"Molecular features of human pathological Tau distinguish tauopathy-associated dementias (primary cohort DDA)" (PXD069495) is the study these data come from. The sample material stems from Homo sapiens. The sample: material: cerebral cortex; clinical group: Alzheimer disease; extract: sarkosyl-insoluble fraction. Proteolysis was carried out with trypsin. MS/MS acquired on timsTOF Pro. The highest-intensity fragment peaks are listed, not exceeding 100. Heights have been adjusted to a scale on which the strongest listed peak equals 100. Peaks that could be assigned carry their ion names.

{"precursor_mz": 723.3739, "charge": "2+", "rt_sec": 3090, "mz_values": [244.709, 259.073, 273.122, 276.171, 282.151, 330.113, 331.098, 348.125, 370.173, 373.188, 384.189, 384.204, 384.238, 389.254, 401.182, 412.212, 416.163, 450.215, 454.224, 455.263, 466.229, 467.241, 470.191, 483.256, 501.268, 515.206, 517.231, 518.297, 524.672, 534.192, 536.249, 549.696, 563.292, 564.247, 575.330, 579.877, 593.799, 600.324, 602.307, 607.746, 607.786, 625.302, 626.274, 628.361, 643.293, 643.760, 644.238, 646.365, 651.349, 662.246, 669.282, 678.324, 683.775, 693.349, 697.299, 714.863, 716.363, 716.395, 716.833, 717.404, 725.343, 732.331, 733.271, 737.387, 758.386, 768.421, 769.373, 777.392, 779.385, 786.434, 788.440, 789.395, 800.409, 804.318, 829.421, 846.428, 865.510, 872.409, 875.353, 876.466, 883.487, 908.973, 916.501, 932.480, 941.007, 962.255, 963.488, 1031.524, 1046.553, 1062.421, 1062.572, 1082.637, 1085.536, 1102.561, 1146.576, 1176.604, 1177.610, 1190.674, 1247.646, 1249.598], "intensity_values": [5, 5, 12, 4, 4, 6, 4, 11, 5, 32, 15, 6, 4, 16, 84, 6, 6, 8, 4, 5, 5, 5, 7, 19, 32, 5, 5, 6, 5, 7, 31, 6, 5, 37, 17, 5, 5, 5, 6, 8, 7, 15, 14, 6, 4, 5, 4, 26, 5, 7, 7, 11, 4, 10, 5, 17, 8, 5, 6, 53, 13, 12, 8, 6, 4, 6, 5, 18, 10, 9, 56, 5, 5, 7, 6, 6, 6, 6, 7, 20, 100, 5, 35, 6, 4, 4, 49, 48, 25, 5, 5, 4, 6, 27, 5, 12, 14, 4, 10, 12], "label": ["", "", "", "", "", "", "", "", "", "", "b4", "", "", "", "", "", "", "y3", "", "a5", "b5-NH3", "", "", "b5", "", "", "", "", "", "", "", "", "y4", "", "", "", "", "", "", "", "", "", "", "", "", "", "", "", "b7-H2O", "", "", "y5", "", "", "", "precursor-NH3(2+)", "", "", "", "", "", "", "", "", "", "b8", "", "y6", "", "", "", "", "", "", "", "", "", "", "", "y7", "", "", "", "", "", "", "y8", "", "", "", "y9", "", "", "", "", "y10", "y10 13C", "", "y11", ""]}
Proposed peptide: PTANVSVVDLTC(+71.04)R
Match probability: 0.99
Other candidates: -
Modifications: propionamide on C12 | Elemental formula: C60H104N18O21S | Monoisotopic mass: 1444.7344 Da | Intensity explained: 17% | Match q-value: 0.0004 | Organism: Homo sapiens | Observed mass: 1444.733 Da | Termini: one end was not made by the enzyme